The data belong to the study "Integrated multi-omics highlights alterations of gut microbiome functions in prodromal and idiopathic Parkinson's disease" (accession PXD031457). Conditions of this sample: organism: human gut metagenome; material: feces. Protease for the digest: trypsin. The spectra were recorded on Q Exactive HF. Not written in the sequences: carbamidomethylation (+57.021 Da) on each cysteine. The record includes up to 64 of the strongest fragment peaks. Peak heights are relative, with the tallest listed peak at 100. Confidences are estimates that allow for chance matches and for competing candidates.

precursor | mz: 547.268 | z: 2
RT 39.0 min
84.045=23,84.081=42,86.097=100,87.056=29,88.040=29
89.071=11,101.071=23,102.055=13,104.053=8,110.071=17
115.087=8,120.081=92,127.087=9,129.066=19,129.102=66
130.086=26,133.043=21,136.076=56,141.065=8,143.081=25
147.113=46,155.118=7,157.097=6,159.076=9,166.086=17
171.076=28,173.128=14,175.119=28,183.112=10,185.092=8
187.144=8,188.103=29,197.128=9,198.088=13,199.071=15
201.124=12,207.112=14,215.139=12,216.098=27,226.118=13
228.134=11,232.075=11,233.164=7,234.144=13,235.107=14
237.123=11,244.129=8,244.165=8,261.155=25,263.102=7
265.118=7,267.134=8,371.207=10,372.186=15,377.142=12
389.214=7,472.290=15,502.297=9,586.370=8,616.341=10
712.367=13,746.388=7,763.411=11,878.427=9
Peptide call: NTDFNLQNK
Estimated confidence: 0.99
Elemental formula: C46H72N14O17; Theoretical neutral mass: 1092.5200 Da; Share of listed intensity explained: 56%; Neutral mass: 1092.521 Da
Fragment annotation:
86.097: imm(L/I)
120.081: imm(F)
129.102: y1-H2O
147.113: y1
84.081: imm(K-NH3)
88.040: imm(D)
87.056: a1
188.103: a2
216.098: b2
130.086: y1-NH3
261.155: y2
84.045: imm(Q-NH3)
101.071: imm(Q)
372.186: y3-NH3
199.071: b2-NH3
198.088: b2-H2O
377.142: int DFN
763.411: y6
616.341: y5
502.297: y4
878.427: y7
244.129: y2-NH3
746.388: y6-NH3
389.214: y3